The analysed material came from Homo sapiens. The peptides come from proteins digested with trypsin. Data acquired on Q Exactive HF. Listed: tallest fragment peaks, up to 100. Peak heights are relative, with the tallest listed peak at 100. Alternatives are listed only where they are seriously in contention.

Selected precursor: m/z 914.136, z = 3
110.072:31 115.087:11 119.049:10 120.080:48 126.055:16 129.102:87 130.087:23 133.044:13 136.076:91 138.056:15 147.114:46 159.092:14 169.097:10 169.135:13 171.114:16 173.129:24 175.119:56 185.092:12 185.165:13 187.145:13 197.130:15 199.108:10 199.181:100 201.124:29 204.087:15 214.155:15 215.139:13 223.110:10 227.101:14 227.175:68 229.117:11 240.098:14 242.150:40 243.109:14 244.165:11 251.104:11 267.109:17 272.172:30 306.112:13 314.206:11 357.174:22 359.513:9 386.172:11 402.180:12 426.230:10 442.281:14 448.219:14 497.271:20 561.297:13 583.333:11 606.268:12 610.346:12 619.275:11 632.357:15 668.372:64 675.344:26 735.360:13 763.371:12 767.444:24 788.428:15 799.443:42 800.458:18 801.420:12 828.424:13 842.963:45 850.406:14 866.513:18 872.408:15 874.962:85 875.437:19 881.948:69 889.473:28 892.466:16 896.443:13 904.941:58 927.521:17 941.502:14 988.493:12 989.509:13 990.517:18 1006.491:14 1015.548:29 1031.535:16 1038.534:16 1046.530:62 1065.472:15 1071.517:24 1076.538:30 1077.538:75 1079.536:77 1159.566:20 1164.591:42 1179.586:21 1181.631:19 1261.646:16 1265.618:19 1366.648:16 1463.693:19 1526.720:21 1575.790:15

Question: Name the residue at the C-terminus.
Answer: Arginine, symbol R.

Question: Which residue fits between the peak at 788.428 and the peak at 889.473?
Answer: The step is 101.045; threonine (T) has residue mass 101.048 and matches it.

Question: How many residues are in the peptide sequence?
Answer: 25 amino acid residues.

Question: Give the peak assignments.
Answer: y1 (175.12), y4 (448.22), y5 (561.30), y6 (675.34), y7 (788.43), y8 (889.47), y9 (990.52), y10 (1077.54), y11 (1164.59), y12 (1265.62), y14 (1526.72), y20^2 (1079.54), b2 (227.18), y15-CH4SO (1575.79), a2 (199.18), int LQD (357.17), immonium H (110.07)

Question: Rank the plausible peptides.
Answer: LLLQDPGNHLINM[+15.9949]TSSTTLNLSADR (prob. 99%)